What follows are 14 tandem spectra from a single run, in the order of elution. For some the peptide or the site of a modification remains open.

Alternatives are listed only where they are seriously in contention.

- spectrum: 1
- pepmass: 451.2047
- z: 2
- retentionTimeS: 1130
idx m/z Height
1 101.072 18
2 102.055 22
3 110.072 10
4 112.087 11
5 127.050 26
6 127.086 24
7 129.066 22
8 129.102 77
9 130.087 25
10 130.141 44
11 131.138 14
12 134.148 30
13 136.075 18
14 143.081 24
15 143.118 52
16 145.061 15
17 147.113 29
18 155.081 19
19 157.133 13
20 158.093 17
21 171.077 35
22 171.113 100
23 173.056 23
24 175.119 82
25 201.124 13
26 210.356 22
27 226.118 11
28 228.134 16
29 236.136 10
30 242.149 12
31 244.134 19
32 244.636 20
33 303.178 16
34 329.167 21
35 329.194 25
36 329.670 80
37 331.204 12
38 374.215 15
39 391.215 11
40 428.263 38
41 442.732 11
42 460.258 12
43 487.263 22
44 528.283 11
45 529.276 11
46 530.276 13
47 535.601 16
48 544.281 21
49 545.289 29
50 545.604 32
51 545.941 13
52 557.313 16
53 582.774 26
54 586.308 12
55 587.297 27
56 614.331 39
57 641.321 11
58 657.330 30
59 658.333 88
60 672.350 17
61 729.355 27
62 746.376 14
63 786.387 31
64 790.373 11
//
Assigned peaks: y1 = 175.119, y3 = 329.194, y4 = 428.263, y5 = 557.313, y6 = 614.331, y7 = 729.355, b2 = 173.056, y1-17 = 158.093, a2 = 145.061, imm E = 102.055, imm R-17 = 112.087
Candidate sequences: {"GDDGEVGPR": 0.95}

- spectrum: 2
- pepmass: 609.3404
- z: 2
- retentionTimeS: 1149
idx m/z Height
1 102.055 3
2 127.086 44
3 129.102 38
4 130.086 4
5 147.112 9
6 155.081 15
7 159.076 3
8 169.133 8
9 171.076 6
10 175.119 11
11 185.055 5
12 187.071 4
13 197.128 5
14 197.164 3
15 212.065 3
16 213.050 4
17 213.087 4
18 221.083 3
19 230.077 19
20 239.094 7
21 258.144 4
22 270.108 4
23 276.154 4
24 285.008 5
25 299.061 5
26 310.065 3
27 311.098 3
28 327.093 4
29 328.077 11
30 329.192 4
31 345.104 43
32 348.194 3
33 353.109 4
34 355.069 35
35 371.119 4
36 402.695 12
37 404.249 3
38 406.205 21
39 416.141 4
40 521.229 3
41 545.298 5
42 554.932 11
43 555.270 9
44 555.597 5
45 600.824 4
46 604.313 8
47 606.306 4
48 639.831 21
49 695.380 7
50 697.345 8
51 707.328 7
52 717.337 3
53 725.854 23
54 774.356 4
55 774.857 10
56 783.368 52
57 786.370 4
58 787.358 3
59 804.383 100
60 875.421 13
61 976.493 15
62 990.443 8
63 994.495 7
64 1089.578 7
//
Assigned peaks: y1 = 147.112, y2 = 276.154, y3 = 404.249, y5 = 606.306, y9 = 976.493, y10 = 1089.578, y10^2+ = 545.298, y1-18 = 129.102, y1-17 = 130.086, y2-18 = 258.144, precursor-17^2+ = 600.824, imm E = 102.055
Candidate sequences: {"KIDAAISDKEK": 0.90}

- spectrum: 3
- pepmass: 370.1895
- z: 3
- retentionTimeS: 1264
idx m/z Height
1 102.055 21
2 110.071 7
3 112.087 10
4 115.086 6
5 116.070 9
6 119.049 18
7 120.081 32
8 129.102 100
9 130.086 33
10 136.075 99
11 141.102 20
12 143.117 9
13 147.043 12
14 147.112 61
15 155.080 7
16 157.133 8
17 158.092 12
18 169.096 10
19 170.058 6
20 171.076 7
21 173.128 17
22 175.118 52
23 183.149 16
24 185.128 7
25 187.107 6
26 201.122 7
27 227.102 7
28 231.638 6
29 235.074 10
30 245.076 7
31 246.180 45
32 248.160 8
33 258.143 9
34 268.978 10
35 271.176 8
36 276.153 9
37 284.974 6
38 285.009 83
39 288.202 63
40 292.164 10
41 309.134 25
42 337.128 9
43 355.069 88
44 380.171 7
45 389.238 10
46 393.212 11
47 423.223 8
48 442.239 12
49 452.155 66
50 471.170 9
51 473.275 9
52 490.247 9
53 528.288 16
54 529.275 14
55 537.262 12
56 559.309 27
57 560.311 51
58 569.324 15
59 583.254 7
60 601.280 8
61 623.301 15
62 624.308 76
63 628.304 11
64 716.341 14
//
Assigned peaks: y1 = 147.112, y2 = 246.180, y4 = 490.247, y6 = 716.341, b2 = 292.164, b3 = 393.212, y1-18 = 129.102, y1-17 = 130.086, y5-18 = 601.280, internal PEED = 471.170, imm E = 102.055, imm Y = 136.075
Candidate sequences: {"YKTPEEDVK": 0.99}

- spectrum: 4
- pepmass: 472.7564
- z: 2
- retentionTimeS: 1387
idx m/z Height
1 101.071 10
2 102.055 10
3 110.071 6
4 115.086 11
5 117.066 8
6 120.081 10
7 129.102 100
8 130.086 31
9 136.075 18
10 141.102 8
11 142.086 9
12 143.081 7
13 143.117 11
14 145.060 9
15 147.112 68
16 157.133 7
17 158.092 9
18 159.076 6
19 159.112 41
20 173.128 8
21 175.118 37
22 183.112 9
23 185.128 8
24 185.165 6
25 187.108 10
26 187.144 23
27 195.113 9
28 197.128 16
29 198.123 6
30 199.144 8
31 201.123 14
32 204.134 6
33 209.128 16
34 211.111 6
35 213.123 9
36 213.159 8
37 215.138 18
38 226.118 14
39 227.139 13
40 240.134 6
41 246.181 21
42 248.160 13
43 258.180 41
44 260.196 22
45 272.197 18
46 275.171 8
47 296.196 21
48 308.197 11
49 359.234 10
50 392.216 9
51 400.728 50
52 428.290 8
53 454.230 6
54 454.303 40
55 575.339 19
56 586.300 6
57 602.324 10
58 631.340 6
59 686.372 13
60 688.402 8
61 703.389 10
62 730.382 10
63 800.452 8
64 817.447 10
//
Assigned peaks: y1 = 147.112, y2 = 248.160, y5 = 575.339, y7 = 800.452, y7^2+ = 400.728, b2 = 145.060, y1-18 = 129.102, y1-17 = 130.086, y6-17 = 686.372, y7-17^2+ = 392.216, a2 = 117.066, internal PQDL = 454.230, imm Q = 101.071
Candidate sequences: {"GSPQDLVTK": 0.80}

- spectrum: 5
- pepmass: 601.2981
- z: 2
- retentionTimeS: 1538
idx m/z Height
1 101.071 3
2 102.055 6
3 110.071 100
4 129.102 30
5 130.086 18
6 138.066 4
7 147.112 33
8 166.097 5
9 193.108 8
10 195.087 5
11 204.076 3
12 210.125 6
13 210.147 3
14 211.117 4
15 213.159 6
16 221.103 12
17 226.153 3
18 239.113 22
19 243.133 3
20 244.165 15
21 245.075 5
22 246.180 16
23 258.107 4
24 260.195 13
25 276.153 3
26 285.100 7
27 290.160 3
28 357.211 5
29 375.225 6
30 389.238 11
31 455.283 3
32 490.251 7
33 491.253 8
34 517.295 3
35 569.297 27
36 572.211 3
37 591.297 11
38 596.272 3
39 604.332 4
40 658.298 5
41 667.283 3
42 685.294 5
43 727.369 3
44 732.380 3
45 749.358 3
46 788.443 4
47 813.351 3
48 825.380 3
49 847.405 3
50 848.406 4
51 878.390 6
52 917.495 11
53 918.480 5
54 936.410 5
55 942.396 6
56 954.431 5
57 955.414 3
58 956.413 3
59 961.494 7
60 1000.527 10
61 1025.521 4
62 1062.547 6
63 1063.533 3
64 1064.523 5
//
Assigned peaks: y1 = 147.112, y2 = 260.195, y3 = 389.238, y4 = 517.295, y7 = 788.443, y8 = 917.495, y9 = 1064.523, b2 = 285.100, b5 = 572.211, b6 = 685.294, b7 = 813.351, b8 = 942.396, y1-18 = 129.102, y1-17 = 130.086, y9-64 = 1000.527, b2-64 = 221.103, b6-18 = 667.283, b7-64 = 749.358, b8-64 = 878.390, precursor-64^2+ = 569.297, internal EL = 243.133, internal QE = 258.107, imm Q = 101.071, imm E = 102.055, imm H = 110.071
Candidate sequences: {"HM[+15.9949]EASLQELK": 0.99}

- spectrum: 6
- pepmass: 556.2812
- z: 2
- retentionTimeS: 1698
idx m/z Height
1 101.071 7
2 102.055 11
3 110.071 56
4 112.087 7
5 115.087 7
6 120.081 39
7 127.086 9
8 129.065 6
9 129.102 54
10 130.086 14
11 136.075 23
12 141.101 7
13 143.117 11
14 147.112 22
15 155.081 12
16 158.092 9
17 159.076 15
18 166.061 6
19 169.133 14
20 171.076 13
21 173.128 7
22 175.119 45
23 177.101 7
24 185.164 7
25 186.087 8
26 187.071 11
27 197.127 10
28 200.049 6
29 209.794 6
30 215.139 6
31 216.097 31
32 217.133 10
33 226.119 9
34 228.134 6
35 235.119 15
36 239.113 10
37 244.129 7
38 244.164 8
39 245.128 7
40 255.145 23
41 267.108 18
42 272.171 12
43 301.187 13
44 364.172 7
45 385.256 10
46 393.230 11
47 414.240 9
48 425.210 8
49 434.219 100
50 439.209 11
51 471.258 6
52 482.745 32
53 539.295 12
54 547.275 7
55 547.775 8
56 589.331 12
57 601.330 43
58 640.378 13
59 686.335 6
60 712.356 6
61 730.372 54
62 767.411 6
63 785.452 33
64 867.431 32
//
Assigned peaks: y1 = 175.119, y2 = 272.171, y3 = 385.256, y5 = 601.330, y6 = 730.372, y7 = 867.431, y7^2+ = 434.219, y8^2+ = 482.745, b2 = 245.128, y1-17 = 158.092, y2-17 = 255.145, y6-18 = 712.356, y7-18^2+ = 425.210, b3-18 = 364.172, a2 = 217.133, precursor-18^2+ = 547.275, internal PH = 235.119, internal HE-28 = 239.113, internal HE = 267.108, imm E = 102.055, imm H = 110.071, imm R-17 = 112.087, imm F = 120.081, precursor-18^2+ iso1 = 547.775
Candidate sequences: {"FPHESELPR": 0.99}

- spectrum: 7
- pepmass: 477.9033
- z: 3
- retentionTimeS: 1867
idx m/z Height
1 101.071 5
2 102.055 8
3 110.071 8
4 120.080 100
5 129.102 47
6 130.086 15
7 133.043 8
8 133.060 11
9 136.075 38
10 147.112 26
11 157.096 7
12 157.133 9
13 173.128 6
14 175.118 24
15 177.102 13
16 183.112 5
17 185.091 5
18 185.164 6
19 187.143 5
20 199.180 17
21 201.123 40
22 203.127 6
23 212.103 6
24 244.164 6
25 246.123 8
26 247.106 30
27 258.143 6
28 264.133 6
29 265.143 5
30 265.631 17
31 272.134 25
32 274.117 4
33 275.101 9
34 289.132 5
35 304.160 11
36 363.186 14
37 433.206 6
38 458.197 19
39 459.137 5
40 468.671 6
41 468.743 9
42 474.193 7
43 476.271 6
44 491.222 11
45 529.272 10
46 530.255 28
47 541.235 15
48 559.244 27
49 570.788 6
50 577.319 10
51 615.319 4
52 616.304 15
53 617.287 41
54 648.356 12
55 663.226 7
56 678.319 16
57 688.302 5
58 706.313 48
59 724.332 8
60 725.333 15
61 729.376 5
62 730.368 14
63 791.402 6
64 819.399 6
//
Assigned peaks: y1 = 147.112, y3 = 363.186, y4 = 476.271, y5 = 577.319, y6 = 648.356, y8^2+ = 468.743, y10^2+ = 570.788, y1-18 = 129.102, y1-17 = 130.086, y2-18 = 258.143, b2-18 = 274.117, b2-17 = 275.101, a1 = 101.071, a2 = 264.133, imm E = 102.055, imm F = 120.080, imm C(cam) = 133.043, imm Y = 136.075
Candidate sequences: {"QYGFC[+57.0215]KATLSEK": 0.99}

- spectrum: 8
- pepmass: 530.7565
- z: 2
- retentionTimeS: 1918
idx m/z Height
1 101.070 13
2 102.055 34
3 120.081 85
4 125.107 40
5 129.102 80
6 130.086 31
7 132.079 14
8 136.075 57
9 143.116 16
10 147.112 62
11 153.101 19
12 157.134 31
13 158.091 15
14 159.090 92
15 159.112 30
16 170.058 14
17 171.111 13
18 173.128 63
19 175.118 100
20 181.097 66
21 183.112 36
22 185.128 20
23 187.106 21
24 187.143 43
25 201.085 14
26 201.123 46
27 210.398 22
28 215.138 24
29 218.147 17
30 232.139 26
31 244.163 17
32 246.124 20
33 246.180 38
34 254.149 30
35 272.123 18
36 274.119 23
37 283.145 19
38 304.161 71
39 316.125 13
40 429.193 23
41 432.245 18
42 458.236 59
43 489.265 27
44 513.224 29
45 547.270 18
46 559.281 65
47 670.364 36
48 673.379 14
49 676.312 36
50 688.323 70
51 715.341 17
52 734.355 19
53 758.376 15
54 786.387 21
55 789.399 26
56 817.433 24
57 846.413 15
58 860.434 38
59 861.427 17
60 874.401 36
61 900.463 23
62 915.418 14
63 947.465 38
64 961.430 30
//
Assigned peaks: y1 = 175.118, y2 = 232.139, y4 = 458.236, y5 = 559.281, y6 = 688.323, y7 = 874.401, y8 = 961.430, b2 = 187.106, y1-17 = 158.091, y7-17^2+ = 429.193, a2 = 159.112, imm E = 102.055, imm W = 159.090
Candidate sequences: {"VSWETPEGR": 0.98}

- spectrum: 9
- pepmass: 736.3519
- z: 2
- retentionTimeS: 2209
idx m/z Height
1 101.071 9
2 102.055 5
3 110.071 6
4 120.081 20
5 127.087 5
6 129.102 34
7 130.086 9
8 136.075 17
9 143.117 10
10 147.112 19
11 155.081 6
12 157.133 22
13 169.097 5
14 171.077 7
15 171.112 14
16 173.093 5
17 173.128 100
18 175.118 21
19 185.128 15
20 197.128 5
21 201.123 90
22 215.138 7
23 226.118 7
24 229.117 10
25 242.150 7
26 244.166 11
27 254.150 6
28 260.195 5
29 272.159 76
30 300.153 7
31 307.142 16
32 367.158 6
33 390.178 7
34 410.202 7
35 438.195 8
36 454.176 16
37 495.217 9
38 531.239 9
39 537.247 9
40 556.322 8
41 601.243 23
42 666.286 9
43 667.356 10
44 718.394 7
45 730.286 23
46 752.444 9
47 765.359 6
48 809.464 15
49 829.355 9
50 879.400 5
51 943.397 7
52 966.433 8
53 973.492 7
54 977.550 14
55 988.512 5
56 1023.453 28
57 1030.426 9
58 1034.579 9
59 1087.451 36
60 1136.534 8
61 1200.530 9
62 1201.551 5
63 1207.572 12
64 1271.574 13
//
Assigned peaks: y1 = 147.112, y2 = 307.142, y3 = 454.176, y4 = 601.243, y5 = 730.286, y6 = 829.355, y7 = 943.397, y8 = 1030.426, y9 = 1087.451, y10 = 1200.530, y11 = 1271.574, b2 = 201.123, b3 = 272.159, y1-18 = 129.102, y1-17 = 130.086, y3-64 = 390.178, y4-64 = 537.247, y5-64 = 666.286, y6-64 = 765.359, y7-64 = 879.400, y8-64 = 966.433, y9-64 = 1023.453, y10-64 = 1136.534, y11-64 = 1207.572, b3-18 = 254.150, a2 = 173.128, a3 = 244.166, internal VA-28 = 143.117, internal AL-28 = 157.133, internal VA = 171.112, internal AL = 185.128, internal VE = 229.117, internal ALG = 242.150, imm E = 102.055, imm F = 120.081
Candidate sequences: {"TVALGSNVEFM[+15.9949]C[+57.0215]K": 0.99}

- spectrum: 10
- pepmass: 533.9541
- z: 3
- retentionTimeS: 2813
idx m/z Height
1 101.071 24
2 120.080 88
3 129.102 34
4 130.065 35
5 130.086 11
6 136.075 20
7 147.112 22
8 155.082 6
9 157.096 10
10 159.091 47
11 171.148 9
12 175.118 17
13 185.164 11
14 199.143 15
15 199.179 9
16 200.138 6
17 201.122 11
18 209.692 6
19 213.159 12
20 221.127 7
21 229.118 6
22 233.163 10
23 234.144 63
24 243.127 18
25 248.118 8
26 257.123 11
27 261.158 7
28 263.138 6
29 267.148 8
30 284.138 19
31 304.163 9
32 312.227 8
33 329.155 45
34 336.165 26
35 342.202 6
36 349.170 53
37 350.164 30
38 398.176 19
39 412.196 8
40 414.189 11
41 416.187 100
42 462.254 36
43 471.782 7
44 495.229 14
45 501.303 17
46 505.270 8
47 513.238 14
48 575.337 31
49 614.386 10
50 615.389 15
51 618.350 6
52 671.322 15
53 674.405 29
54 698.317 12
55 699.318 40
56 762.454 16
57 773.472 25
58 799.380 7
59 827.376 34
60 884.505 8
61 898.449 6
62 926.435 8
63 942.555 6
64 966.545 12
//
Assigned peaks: y1 = 147.112, y2 = 234.144, y3 = 349.170, y4 = 462.254, y5 = 575.337, y6 = 674.405, y7 = 773.472, b3 = 329.155, b4 = 416.187, b5 = 513.238, b5^2+ = 257.123, b6 = 699.318, b6^2+ = 350.164, b7 = 827.376, b7^2+ = 414.189, b8 = 926.435, y1-18 = 129.102, y1-17 = 130.086, y8-17 = 884.505, b4-18 = 398.176, b5-18 = 495.229, b5-18^2+ = 248.118, a6 = 671.322, a7 = 799.380, a8 = 898.449, internal VV-28 = 171.148, internal VL-28 = 185.164, internal VV = 199.143, internal LD-28 = 201.122, internal VL = 213.159, internal LD = 229.118, internal PW = 284.138, internal VVL = 312.227, internal LLD = 342.202, internal PWQ = 412.196, imm Q = 101.071, imm W = 159.091
Candidate sequences: {"RGDSPWQVVLLDSK": 0.99}

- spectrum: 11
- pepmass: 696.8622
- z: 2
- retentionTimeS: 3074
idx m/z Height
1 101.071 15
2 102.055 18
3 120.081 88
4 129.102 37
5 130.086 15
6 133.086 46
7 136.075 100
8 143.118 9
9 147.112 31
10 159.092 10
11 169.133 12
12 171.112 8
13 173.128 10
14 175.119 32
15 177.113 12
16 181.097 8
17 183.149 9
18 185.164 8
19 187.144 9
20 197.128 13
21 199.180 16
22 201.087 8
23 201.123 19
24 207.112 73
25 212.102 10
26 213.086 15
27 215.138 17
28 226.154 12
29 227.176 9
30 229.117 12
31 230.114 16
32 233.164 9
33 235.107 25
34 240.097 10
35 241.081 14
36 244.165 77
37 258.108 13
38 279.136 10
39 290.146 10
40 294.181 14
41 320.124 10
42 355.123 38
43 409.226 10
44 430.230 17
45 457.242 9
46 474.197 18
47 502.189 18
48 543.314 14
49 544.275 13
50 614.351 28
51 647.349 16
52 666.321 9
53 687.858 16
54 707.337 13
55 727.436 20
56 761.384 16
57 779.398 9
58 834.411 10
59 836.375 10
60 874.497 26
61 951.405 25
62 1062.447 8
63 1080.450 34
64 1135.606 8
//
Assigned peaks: y1 = 147.112, y2 = 244.165, y4 = 430.230, y5 = 543.314, y6 = 614.351, y7 = 727.436, y8 = 874.497, y10 = 1135.606, b2 = 258.108, y1-18 = 129.102, y1-17 = 130.086, y2-18 = 226.154, b2-18 = 240.097, b2-17 = 241.081, b3-17 = 355.123, b4-17 = 502.189, a1 = 101.071, a2 = 230.114, precursor-18^2+ = 687.858, imm E = 102.055, imm F = 120.081
Candidate sequences: {"QENFFIALGEPK": 0.99}

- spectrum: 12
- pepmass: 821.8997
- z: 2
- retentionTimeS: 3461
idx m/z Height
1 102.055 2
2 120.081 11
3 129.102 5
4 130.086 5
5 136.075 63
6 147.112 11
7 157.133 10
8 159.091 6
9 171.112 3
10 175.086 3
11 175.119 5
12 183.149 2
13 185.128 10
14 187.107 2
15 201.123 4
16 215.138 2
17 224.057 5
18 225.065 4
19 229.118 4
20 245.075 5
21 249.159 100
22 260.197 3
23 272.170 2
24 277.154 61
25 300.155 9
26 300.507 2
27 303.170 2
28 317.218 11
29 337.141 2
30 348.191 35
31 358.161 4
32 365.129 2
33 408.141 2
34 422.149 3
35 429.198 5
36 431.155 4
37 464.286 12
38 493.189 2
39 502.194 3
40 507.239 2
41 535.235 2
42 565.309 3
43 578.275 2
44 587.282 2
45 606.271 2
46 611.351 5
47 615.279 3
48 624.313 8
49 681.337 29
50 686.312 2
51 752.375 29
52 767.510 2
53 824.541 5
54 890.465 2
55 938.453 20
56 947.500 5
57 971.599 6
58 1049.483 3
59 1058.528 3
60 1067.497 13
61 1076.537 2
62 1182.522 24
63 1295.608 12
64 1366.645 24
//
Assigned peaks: y1 = 147.112, y2 = 260.197, y3 = 317.218, y4 = 464.286, y5 = 624.313, y6 = 681.337, y7 = 752.375, y8 = 938.453, y9 = 1067.497, y10 = 1182.522, y11 = 1295.608, y12 = 1366.645, b2 = 277.154, b3 = 348.191, y1-18 = 129.102, y1-17 = 130.086, y9-18 = 1049.483, a2 = 249.159, internal IA-28 = 157.133, internal GI = 171.112, internal IA = 185.128, internal LD-28 = 201.123, internal LD = 229.118, internal DE = 245.075, internal ALD = 300.155, internal LDE = 358.161, internal GC[+57.0215]F = 365.129, internal GC[+57.0215]FG = 422.149, internal ALDE = 429.198, internal DEW = 431.155, internal DEWA = 502.194, imm E = 102.055, imm F = 120.081, imm Y = 136.075, imm W = 159.091
Candidate sequences: {"YIALDEWAGC[+57.0215]FGIK": 0.99}

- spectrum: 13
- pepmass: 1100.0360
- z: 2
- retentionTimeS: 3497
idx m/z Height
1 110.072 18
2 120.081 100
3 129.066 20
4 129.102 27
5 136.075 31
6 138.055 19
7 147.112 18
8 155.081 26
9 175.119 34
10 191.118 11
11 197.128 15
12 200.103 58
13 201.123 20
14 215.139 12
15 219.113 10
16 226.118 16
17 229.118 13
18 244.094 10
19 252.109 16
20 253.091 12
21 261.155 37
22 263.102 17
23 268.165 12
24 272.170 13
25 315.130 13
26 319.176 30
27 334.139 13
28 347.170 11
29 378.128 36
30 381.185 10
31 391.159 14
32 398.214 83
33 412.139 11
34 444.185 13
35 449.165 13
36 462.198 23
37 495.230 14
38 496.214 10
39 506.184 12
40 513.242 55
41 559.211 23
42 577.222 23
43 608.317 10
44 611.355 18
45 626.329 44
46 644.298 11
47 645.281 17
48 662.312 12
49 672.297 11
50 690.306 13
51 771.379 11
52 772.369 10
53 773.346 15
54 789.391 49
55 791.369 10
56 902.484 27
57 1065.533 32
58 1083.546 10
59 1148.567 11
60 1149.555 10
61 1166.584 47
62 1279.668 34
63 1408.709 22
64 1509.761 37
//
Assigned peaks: y1 = 147.112, y2 = 261.155, y3 = 398.214, y4 = 513.242, y5 = 626.329, y6 = 789.391, y8 = 1065.533, y9 = 1166.584, y10 = 1279.668, y11 = 1408.709, y12 = 1509.761, b2 = 129.066, b3 = 200.103, b4 = 347.170, b5 = 462.198, b6 = 577.222, b7 = 690.306, y1-18 = 129.102, y3-17 = 381.185, y4-18 = 495.230, y4-17 = 496.214, y5-18 = 608.317, y6-18 = 771.379, y6-17 = 772.369, y9-18 = 1148.567, y9-17 = 1149.555, b5-18 = 444.185, b6-18 = 559.211, b7-18 = 672.297, b8-18 = 773.346, a4 = 319.176, a7 = 662.312, internal AF-28 = 191.118, internal LT-18 = 197.128, internal DL-28 = 201.123, internal LT = 215.139, internal AF = 219.113, internal DL = 229.118, internal HN = 252.109, internal DH = 253.091, internal FD = 263.102, internal AFD = 334.139, internal FDD = 378.128, internal GAFD = 391.159, internal AFDD = 449.165, imm H = 110.072, imm F = 120.081, imm Y = 136.075
Candidate sequences: {"AGAFDDLTELTYLYLDHNK": 0.99}

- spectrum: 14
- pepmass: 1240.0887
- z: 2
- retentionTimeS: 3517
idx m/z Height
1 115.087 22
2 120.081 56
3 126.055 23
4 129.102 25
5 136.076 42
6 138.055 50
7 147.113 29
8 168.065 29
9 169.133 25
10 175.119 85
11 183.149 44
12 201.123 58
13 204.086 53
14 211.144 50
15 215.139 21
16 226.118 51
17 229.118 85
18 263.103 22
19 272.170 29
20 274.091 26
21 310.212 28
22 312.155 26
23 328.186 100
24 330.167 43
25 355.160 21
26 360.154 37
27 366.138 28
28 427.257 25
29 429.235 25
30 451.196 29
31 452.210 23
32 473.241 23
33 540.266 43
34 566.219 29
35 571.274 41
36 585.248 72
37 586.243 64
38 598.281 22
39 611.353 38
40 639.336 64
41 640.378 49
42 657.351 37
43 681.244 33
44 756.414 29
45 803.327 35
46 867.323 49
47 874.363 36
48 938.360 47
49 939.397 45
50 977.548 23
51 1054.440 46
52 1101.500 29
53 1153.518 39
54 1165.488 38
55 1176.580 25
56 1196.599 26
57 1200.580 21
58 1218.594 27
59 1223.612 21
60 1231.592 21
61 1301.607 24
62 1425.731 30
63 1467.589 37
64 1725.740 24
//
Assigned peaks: y1 = 175.119, y3 = 451.196, b2 = 229.118, b3 = 328.186, b4 = 427.257, b6 = 657.351, b7 = 756.414, b6-18 = 639.336, a2 = 201.123, internal VTE-18 = 312.155, internal VTE = 330.167, internal VVTE = 429.235
Candidate sequences: {"DLVVTEVTEETVNLAWDNEM[+15.9949]R": 0.90}

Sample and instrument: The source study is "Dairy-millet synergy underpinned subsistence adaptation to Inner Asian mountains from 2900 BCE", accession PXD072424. In terms of species, the sample is from Homo sapiens. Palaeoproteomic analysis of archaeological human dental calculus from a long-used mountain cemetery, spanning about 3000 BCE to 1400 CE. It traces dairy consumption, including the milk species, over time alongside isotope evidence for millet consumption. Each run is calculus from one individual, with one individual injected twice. The proteins were cleaved with trypsin. Analysis was carried out on Q Exactive HF.